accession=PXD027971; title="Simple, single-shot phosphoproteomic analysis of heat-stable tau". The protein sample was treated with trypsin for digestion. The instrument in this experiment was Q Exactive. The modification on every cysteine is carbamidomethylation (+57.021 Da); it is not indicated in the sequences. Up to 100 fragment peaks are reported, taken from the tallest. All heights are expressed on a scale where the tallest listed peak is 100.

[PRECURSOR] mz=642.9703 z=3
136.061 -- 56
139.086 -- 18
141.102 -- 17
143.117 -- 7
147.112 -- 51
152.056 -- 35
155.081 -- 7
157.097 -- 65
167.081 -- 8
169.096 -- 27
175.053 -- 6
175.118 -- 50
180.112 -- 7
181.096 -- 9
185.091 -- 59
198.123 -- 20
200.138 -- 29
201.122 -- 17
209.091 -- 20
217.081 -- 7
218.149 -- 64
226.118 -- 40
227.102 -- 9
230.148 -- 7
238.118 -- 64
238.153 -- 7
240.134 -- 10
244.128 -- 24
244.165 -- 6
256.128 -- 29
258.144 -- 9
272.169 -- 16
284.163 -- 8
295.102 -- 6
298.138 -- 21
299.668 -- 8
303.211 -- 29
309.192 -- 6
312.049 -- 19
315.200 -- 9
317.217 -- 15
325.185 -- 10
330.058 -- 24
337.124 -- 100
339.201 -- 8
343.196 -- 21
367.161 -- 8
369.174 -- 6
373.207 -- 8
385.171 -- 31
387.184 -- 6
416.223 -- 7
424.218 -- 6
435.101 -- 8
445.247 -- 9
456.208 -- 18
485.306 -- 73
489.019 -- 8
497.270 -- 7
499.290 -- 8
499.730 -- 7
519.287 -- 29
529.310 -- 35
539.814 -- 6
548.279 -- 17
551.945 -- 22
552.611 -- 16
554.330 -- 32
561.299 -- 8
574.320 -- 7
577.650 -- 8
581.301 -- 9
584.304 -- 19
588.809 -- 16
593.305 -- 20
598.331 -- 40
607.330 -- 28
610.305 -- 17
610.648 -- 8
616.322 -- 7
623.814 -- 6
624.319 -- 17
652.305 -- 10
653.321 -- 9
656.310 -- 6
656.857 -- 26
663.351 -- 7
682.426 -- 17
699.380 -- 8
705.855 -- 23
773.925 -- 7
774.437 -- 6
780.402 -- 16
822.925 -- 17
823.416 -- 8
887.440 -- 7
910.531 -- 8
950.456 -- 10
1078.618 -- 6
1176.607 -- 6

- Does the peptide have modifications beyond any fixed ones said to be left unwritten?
  Yes, the peptide has phosphorylation on S7 and phosphorylation on S13.

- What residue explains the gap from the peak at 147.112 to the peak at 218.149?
  gap=71.037; residue=alanine (A); residue mass=71.037

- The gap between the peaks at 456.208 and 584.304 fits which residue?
  Difference 128.096, in line with lysine (K) (residue mass 128.095).

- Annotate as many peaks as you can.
  y(1) +K at 147.112 | y(2) +A at 218.149 | y(3) +V at 317.217 | y(5) +PA at 485.306 | y(6) +S(ph) at 652.305 | y(7) +K at 780.402 | y(11) at 1176.607 | y(11)²⁺ at 588.809 | b(2) +SP at 185.091 | b(3) +A at 256.128 | b(4) +E at 385.171 | b(5) +A at 456.208 | b(6) +K at 584.304 | y(2)-H2O at 200.138 | y(2)-NH3 at 201.122 | y(6)-H3PO4 at 554.330 | y(7)-H3PO4 at 682.426 | y(9)-H3PO4 at 910.531 | y(11)-H3PO4 at 1078.618 | y(11)-H3PO4²⁺ at 539.814 | y(16)-H3PO4²⁺ at 822.925 | b(2)-H2O at 167.081 | b(3)-H2O at 238.118 | b(4)-H2O at 367.161 | b(7)-H3PO4 at 653.321 | b(10)-H3PO4 at 950.456 | a(2) at 157.097 | precursor-H3PO4³⁺ at 610.305 | int. PAE at 298.138 | int. PAVA at 339.201 | int. PAEA at 369.174 | int. PAEAK at 497.270

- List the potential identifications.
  {"SPAEAKS(ph)PAEVKS(ph)PAVAK": "very high, 99%"}

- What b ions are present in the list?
  b2, b3, b4, b5 and b6.

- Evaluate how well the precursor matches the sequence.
  The expected m/z is 642.9706, making the error -0.5 ppm.

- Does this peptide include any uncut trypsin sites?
  Yes, 2; the enzyme did not cut after K6 and K12.